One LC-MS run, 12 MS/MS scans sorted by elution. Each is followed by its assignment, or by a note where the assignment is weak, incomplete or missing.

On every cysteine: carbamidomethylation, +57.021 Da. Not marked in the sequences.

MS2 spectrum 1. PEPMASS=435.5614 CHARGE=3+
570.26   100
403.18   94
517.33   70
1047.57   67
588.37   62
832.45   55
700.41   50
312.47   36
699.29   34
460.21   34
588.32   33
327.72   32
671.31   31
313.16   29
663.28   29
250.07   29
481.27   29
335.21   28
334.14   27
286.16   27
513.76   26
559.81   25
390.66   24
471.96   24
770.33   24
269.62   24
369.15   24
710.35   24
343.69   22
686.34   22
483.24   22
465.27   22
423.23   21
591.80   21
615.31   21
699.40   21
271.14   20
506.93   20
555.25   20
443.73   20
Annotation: 517.33 (y4), 588.37 (y5), 832.45 (y7), 1047.57 (y9), 559.81 (y10^2), 588.32 (y11^2), 699.40 (y6-H2O), 570.26 (b6-H2O), 770.33 (b8-H2O), 460.21 (int SKDE)
Peptide: EGASKDEAEKIK
How sure: 99%

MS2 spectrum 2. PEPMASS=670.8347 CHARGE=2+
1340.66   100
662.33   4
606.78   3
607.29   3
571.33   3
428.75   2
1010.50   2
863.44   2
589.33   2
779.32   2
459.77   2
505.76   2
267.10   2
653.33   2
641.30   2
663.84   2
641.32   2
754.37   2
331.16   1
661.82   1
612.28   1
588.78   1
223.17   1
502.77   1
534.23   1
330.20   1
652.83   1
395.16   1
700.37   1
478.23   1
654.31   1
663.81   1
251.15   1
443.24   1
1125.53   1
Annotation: 443.24 (y4), 571.33 (y5), 700.37 (y6), 863.44 (y7), 1010.50 (y8), 505.76 (y8^2), 1125.53 (y9), 606.78 (y10^2), 331.16 (b3), 478.23 (b4), 641.30 (b5), 661.82 (prec-H2O^2), 662.33 (prec-NH3^2), 1340.66 (prec)
Peptide: KSDFYEKNPGR
How sure: 99%

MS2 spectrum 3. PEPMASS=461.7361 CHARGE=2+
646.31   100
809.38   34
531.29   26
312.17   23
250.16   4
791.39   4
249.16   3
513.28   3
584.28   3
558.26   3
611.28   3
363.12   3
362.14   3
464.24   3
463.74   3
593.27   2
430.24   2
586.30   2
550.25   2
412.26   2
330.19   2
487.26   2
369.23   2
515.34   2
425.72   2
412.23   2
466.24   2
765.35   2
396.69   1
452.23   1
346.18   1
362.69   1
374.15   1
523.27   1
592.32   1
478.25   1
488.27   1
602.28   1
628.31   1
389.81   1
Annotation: 430.24 (y4), 531.29 (y5), 646.31 (y6), 809.38 (y7), 312.17 (y3-NH3), 412.23 (y4-H2O), 513.28 (y5-H2O), 628.31 (y6-H2O), 249.16 (a2)
Peptide: IYDTTPGR
How sure: 99%

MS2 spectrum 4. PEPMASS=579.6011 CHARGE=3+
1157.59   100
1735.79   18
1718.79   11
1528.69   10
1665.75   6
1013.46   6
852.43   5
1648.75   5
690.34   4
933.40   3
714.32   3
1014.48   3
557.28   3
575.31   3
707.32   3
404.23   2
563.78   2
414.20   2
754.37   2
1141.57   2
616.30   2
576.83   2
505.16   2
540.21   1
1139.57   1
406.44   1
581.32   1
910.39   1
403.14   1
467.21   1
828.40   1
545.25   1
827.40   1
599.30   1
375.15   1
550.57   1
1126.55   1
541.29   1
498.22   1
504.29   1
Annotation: 575.31 (y5), 690.34 (y6), 827.40 (y7), 414.20 (y7^2), 1013.46 (y9), 1126.55 (y10), 563.78 (y10^2), 599.30 (y11^2), 714.32 (y13^2), 1528.69 (y14), 1665.75 (y15), 540.21 (b5), 910.39 (b9), 828.40 (y7 M+1)
Peptide: AHTDDAIGEHDTDALR
How sure: 99%

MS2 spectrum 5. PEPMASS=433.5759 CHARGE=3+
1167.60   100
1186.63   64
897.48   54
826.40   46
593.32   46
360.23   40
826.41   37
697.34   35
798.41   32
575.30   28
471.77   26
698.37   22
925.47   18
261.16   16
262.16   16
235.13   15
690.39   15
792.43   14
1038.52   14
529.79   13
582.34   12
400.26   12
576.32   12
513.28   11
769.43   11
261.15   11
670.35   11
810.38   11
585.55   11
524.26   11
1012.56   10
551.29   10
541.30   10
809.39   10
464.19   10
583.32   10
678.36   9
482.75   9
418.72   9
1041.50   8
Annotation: 261.16 (y3), 360.23 (y4), 471.77 (y9^2), 593.32 (y11^2), 513.28 (b4), 769.43 (y8-NH3), 792.43 (b7-H2O)
Peptide: IQDRPLSEVGGK
How sure: 90%

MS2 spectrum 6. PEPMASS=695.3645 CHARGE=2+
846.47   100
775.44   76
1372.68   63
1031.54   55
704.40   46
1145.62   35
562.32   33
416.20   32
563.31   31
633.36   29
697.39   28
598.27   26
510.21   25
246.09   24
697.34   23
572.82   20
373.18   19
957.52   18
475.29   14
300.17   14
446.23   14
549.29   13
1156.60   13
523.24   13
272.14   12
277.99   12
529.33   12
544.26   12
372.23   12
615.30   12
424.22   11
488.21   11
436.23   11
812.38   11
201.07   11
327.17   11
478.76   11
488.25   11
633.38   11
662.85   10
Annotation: 475.29 (y5), 562.32 (y6), 633.36 (y7), 704.40 (y8), 775.44 (y9), 846.47 (y10), 1031.54 (y12), 572.82 (y13^2), 246.09 (b2), 416.20 (b4), 544.26 (b5), 615.30 (b6), 478.76 (y11-H2O^2), 598.27 (b6-NH3)
Peptide: MNIGQAAAASGISAK
How sure: 99%

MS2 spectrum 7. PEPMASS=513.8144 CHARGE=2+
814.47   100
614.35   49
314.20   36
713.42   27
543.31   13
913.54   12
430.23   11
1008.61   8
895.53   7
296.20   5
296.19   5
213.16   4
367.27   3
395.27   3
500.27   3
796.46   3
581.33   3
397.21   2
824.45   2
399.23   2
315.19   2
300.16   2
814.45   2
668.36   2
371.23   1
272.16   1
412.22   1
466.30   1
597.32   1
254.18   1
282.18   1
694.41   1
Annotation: 430.23 (y4), 543.31 (y5), 272.16 (y5^2), 614.35 (y6), 713.42 (y7), 814.47 (y8), 913.54 (y9), 213.16 (b2), 412.22 (y4-H2O), 597.32 (y6-NH3), 796.46 (y8-H2O), 399.23 (y8-NH3^2), 895.53 (y9-H2O), 296.20 (b3-H2O), 395.27 (b4-H2O), 466.30 (b5-H2O), 694.41 (b7-H2O), 300.16 (int AID), 371.23 (int VTVA), 397.21 (int AIDP)
Peptide: IVTVAIDPAK
How sure: 99%

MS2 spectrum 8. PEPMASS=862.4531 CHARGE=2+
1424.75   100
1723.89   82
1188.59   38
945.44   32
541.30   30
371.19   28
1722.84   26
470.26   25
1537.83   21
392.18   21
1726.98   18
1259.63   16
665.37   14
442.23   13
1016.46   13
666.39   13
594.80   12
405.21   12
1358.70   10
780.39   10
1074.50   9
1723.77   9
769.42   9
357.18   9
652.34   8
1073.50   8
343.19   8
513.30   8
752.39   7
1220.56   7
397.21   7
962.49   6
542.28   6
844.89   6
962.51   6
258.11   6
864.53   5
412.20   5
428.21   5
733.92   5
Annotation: 666.39 (y5), 1424.75 (y13), 1537.83 (y14), 769.42 (y14^2), 397.21 (b4), 945.44 (b10), 780.39 (b15-H2O^2), 1723.89 (prec), 371.19 (int DAAI)
Peptide: GELPSGFDAAIVEYKK
How sure: 90%

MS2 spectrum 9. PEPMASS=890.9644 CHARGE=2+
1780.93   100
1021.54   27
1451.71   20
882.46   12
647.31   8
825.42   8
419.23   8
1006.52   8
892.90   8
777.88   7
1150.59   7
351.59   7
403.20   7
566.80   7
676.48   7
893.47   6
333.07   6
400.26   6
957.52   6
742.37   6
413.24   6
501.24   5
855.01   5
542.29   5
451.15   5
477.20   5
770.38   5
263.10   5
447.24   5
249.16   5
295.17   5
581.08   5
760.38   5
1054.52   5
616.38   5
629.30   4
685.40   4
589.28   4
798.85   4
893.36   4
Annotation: 825.42 (y7), 1021.54 (y9), 1150.59 (y10), 742.37 (y13^2), 777.88 (y14^2), 413.24 (b4), 760.38 (b7), 566.80 (y10-H2O^2), 882.46 (prec-NH3^2), 1780.93 (prec)
Peptide: ILADFAEPVVLEHGDR
How sure: 90%

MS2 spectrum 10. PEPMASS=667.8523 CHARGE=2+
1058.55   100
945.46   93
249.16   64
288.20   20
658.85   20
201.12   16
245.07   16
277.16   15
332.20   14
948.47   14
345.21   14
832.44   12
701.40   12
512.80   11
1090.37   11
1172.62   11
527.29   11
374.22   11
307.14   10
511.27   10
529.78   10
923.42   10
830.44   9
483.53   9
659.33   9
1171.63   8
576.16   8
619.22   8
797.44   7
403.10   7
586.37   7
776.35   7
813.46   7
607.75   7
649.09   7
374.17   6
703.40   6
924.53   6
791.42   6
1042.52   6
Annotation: 288.20 (y2), 586.37 (y5), 701.40 (y6), 830.44 (y7), 945.46 (y8), 1058.55 (y9), 529.78 (y9^2), 1171.63 (y10), 277.16 (b2), 249.16 (a2), 658.85 (prec-H2O^2)
Peptide: YLLDEDNALLR
How sure: 99%

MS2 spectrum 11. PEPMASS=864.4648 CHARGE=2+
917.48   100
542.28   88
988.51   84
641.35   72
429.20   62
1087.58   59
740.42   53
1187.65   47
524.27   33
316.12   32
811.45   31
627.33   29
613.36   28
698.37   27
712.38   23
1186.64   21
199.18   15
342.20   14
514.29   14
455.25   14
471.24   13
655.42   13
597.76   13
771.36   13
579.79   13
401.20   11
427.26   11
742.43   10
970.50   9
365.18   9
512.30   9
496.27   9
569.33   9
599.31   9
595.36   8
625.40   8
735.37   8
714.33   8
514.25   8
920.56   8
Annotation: 917.48 (y9), 988.51 (y10), 1087.58 (y11), 1186.64 (y12), 316.12 (b3), 429.20 (b4), 542.28 (b5), 641.35 (b6), 740.42 (b7), 811.45 (b8), 970.50 (y10-H2O), 524.27 (b5-H2O), 401.20 (a4), 613.36 (a6), 342.20 (int DLI)
Peptide: EADLIVVAPATADLMAK
How sure: 90%

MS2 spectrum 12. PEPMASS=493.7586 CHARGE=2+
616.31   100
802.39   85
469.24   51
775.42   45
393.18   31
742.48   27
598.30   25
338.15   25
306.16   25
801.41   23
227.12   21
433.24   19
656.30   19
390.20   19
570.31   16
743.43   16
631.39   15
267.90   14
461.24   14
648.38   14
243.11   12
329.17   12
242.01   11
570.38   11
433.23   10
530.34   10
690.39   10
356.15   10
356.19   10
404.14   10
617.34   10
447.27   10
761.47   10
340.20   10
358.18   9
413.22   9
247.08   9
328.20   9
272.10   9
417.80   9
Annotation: 802.39 (y8), 413.22 (b4), 393.18 (y8-NH3^2)
Peptide: IAMPGLDGGR
How sure: 60%

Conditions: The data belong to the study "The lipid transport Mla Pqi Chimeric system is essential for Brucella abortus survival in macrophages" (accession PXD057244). Taxon: Brucella abortus. The study characterises Mpc, a lipid transport complex with homology to the Mla and Pqi systems, in Brucella abortus, looking at its roles in envelope stress tolerance, macrophage survival and outer membrane vesicle lipid composition. This proteomics dataset is a Strep-tag pull-down of MpcA from a strain carrying chromosomal MpcA-StrepTag, used to identify its interaction partners. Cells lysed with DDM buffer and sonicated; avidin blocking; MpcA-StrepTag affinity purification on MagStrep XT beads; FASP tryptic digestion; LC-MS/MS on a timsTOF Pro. The proteins had been digested by trypsin. For these measurements the instrument was timsTOF Pro.